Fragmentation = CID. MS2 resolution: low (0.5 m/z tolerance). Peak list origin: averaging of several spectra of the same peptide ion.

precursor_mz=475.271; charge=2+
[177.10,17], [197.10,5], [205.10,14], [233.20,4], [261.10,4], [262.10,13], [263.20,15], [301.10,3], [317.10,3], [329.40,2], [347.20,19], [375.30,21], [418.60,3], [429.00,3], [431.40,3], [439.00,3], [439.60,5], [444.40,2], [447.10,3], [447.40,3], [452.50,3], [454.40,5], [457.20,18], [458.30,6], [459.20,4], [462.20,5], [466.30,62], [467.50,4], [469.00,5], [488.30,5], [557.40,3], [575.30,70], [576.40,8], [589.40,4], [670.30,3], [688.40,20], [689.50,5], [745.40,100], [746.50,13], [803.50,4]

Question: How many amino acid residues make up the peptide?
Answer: 9 residues.

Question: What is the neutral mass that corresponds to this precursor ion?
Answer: 948.527 Da, where the mass equals 2 times (m/z − 1.00728).

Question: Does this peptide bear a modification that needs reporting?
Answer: Negative.

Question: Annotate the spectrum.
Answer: 375.30 [y3 +IDK], 488.30 [y4 +L], 575.30 [y5 +S], 745.40 [y7 +GI], 205.10 [b2 +GF], 462.20 [b5 +GIS], 803.50 [b8 +LID], 177.10 [a2], 347.20 [a4], 262.10 [y2 or b3], 688.40 [y6 or b7], 466.30 [p-H2O++], 576.40 [y5 13C], 746.50 [y7 13C]

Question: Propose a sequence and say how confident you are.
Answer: GFGISLIDK, secure

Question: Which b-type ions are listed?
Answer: b2, b5 and b8.